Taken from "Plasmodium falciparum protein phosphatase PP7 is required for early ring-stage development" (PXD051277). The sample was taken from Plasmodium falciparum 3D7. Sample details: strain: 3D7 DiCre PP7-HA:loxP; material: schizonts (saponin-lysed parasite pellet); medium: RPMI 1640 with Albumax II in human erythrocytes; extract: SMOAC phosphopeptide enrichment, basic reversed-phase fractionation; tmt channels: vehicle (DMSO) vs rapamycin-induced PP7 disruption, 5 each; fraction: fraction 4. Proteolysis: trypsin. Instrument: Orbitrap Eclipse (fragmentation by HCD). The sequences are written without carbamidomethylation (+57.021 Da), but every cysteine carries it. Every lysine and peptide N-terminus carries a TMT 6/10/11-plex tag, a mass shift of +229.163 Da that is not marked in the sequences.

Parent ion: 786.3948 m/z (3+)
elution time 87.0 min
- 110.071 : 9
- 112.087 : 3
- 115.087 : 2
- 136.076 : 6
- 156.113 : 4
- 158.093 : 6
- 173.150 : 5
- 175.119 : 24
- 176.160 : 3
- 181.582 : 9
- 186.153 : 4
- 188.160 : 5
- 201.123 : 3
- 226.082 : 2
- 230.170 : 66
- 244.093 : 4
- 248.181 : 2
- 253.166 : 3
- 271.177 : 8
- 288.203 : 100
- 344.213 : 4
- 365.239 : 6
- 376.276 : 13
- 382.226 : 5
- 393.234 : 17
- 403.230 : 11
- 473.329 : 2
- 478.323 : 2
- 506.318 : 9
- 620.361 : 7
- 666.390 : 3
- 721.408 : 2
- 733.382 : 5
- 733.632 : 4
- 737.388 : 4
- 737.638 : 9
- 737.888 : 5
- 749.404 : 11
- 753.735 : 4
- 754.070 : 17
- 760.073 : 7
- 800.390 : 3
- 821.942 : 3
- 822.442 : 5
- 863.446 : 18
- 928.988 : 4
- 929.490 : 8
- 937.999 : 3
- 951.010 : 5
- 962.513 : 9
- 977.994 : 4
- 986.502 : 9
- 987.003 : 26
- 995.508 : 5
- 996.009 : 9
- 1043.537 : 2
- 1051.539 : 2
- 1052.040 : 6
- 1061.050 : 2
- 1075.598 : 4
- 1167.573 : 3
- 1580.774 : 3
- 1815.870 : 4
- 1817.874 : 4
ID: YINENVIVRENS(ph)VDDLR - almost certain
Elemental formula: C95[13C]4H163N27[15N]O36P
Theoretical neutral mass: 2356.1627 Da
Error: -0.1 ppm
Bonds covered: 10 of 16
Protein match: Protein phosphatase PPM11, putative (PF3D7_1208900, Q8I5V9)
Protein positions: 723-739
Organism: Plasmodium falciparum
Precursor neutral mass: 2356.163 Da
Fragment annotation:
mz,ion
288.20,y2
230.17,cleaved tag
175.12,y1
863.45,b5
393.23,b1
749.40,b4
403.23,y3
986.50,b15-H3PO4^2+
506.32,b2
962.51,b6
271.18,y2-NH3
929.49,b14-H3PO4^2+ isotope
620.36,b3
365.24,a1
158.09,y1-NH3
136.08,Imm-Y
822.44,b12-H3PO4^2+ isotope
928.99,b14-H3PO4^2+
753.74,prec-H3PO4^3+
1075.60,b7
244.09,int(NE)
821.94,b12-H3PO4^2+
112.09,Imm-R-NH3
800.39,y7-H3PO4
721.41,b10-H2O^2+
478.32,a2
226.08,int(NE-H2O)